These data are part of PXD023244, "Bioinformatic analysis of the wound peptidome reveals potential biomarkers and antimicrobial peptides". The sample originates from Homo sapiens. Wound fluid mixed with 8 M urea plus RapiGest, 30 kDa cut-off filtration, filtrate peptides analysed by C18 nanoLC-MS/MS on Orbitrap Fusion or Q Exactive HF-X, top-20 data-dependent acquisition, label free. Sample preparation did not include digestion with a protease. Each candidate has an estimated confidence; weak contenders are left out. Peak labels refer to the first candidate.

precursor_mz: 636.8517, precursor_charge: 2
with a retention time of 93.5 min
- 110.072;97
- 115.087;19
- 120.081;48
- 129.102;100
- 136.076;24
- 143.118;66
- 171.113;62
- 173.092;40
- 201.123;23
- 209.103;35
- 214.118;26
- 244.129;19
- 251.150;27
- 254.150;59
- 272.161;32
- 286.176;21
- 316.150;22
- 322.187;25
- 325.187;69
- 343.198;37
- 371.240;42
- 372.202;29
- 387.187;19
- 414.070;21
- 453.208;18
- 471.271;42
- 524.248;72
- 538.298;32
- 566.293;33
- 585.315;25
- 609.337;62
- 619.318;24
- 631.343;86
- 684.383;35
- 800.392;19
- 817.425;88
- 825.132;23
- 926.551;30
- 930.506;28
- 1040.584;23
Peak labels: 631.34: y6, 817.43: y7, 930.51: y8, 171.11: b2, 272.16: b3, 343.20: b4, 926.55: b9, 1040.58: b10, 800.39: y7-NH3, 254.15: b3-H2O, 325.19: b4-H2O, 143.12: a2, 286.18: TAL internal, 372.20: WGK internal, 471.27: WGKV internal
Shortlist:
1. AVTALWGKVNVD (confident)
Modified residues: none
Calculated mass: 1271.6874 Da
Precursor mass error: +1.1 ppm
Explained intensity: 43%
Backbone bonds with an ion: 7 of 11
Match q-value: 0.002
Species: Homo sapiens
Observed mass: 1271.689 Da
Order not fixed by the main ion series: A1-V2, G7-V9, V11-D12